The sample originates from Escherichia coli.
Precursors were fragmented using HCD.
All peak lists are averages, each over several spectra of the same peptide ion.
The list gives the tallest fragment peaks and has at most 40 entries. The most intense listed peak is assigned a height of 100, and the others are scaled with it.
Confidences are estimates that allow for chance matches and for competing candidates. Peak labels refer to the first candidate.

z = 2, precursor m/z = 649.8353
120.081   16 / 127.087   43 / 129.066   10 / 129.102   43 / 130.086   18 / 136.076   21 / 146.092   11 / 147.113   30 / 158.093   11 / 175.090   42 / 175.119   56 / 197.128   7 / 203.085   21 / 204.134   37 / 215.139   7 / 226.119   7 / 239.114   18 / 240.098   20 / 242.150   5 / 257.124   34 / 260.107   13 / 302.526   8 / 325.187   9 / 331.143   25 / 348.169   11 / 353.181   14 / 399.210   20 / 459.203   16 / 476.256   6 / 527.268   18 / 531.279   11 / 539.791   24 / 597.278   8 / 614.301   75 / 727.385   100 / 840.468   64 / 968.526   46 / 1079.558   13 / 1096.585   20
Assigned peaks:
- 158.09: y1-NH3
- 175.09: a2
- 175.12: y1
- 203.09: b2
- 242.15: internal QI
- 257.12: internal QQ
- 260.11: internal MQ
- 331.14: b3
- 399.21: y3
- 459.20: b4
- 476.26: y8-NH3²⁺
- 527.27: y4
- 539.79: y9-H2O²⁺
- 597.28: y5-NH3
- 614.30: y5
- 727.39: y6
- 840.47: y7
- 968.53: y8
- 1079.56: y9-NH3
- 1096.59: y9
Shortlist: {"AMQQILSQSHR": "secure"}
Modifications: none | Molecular formula: C53H91N19O17S | Theoretical neutral mass: 1297.6561 Da